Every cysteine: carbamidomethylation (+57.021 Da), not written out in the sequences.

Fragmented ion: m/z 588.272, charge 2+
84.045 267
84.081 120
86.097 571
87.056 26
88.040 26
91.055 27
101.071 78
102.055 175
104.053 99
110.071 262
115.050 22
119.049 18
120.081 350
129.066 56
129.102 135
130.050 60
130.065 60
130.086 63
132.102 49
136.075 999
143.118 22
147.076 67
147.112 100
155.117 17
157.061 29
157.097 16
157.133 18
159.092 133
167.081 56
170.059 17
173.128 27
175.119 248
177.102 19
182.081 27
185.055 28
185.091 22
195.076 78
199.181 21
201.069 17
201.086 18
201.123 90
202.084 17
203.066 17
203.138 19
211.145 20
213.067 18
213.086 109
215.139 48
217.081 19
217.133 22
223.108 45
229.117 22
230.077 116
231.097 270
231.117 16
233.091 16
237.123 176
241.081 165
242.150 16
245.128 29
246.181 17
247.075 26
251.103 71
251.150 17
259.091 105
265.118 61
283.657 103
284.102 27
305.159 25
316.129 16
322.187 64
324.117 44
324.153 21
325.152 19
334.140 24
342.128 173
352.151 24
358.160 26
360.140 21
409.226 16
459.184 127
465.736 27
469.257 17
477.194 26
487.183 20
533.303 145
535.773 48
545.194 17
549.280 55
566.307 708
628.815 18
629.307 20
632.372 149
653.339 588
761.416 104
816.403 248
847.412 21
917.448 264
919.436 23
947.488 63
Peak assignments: 175.119 -> y1 +R, 322.187 -> y2 +F, 469.257 -> y3 +F, 566.307 -> y4 +P, 283.657 -> y4++, 653.339 -> y5 +S, 816.403 -> y6 +Y, 917.448 -> y7 +T, 259.091 -> b2 +EE, 360.140 -> b3 +T, 305.159 -> y2-NH3, 549.280 -> y4-NH3, 241.081 -> b2-H2O, 342.128 -> b3-H2O, 102.055 -> a1, 231.097 -> a2, 157.097 -> int SP-CO, 167.081 -> int SP-H2O, 185.091 -> int SP, 217.133 -> int PF-CO, 223.108 -> int YS-CO, 233.091 -> int YS-H2O, 237.123 -> int TY-CO, 245.128 -> int PF, 251.103 -> int YS, 265.118 -> int TY, 334.140 -> int TYS-H2O, 352.151 -> int TYS, 84.045 -> E-H2O immonium, 120.081 -> F immonium, 136.075 -> Y immonium
Leading candidate: EETYSPFFR
Estimated probability: 99%
Not ruled out: none
Mods: none; Chemical formula: C55H74N12O17; Calculated mass: 1174.5295 Da; Matched intensity: 58%; Backbone bonds with an ion: 7 of 8; Source protein: Zinc finger CCCH domain-containing protein 14 (ZC3H14, Q6PJT7); Location: 270-278; Taxon: Homo sapiens; Neutral mass: 1174.529 Da; Order not shown by the fragments: none

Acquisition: Sampled organism(s): Homo sapiens. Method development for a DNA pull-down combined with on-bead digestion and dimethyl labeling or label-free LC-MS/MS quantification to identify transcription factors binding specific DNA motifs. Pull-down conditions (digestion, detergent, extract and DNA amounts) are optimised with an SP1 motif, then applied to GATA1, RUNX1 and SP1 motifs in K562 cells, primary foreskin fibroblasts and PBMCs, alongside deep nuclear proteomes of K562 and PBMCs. The sample: strain: K562; treatment: none (nuclear proteome); extract: nuclear extract, FASP digest; method: label-free, SAX fractionation; fraction: SAX pH 5. Acquired with HCD fragmentation.